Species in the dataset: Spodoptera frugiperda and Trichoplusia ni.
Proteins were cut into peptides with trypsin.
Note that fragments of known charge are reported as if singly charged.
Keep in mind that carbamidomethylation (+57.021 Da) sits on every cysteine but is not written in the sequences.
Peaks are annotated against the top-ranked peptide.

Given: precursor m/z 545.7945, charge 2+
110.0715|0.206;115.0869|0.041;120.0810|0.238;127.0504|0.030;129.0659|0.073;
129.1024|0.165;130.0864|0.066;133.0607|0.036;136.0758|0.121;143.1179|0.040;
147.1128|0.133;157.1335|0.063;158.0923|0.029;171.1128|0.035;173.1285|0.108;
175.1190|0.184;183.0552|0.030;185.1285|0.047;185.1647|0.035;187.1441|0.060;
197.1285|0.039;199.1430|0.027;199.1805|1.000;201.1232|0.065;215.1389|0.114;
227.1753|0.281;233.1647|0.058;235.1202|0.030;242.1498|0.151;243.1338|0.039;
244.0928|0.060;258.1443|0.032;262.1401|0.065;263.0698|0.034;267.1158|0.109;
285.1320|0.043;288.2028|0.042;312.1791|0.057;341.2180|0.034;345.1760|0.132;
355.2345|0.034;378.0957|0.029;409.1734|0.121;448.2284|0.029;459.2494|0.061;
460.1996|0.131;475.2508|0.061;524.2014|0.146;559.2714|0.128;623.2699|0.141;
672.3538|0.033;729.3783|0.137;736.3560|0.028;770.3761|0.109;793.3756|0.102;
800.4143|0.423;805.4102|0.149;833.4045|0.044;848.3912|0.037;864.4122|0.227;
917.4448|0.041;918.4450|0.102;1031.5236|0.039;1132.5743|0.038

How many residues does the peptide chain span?
10 residues in total.

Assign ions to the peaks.
147.1128 = y1, 262.1401 = y2, 409.1734 = y3, 524.2014 = y4, 623.2699 = y5, 736.3560 = y6, 793.3756 = y7, 864.4122 = y8, 227.1753 = b2, 355.2345 = b4, 129.1024 = y1-H2O, 130.0864 = y1-NH3, 345.1760 = y3-CH4SO, 559.2714 = y5-CH4SO, 672.3538 = y6-CH4SO, 729.3783 = y7-CH4SO, 800.4143 = y8-CH4SO, 199.1805 = a2, 242.1498 = internal-IAG, 341.2180 = internal-AGIV, 378.0957 = internal-DM[Oxidation]D

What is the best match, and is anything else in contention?
  LIAGIVDM[Oxidation]DK: 99%

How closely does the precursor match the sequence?
The theoretical m/z is 545.7943, which gives an error of +0.4 ppm.

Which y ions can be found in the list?
y1, y2, y3, y4, y5, y6, y7 and y8.